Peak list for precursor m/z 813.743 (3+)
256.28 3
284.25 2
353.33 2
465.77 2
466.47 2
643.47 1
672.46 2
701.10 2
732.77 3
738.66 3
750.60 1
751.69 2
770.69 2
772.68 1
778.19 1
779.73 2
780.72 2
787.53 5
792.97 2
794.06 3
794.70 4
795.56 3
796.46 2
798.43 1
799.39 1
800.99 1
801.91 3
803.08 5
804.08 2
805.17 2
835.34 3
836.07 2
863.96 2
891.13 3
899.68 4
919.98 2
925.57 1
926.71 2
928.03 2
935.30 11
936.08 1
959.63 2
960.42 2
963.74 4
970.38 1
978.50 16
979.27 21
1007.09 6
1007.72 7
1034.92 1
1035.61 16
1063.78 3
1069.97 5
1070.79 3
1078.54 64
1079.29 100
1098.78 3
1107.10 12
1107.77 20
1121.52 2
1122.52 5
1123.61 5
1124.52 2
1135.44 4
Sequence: [Carbamidomethyl]-LISLSAQNLVDC[Carbamidomethyl]SNEEKYGNK, 80%
Observed mass: 2438.207 Da
Explained peaks: 672.46 is y11^2; 835.34 is y14^2 +NLV; 899.68 is y15^2 +Q; 935.30 is y16^2 +A; 978.50 is y17^2 +S; 1078.54 is y19^2 +SL; 284.25 is b2 +[Carbamidomethyl]-LI; 256.28 is a2

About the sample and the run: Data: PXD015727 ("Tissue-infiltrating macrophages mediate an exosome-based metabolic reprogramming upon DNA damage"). This one is from Mus musculus. The sample: run type: fraction series; material: bone marrow-derived macrophage conditioned medium; medium: serum-free medium; time: 24 hours culture; extract: SDS-PAGE gel slices, in-gel trypsin digest. Digestion of the proteins employed trypsin. The data come from LTQ Orbitrap. Expect fragment mass errors of up to 0.5 m/z.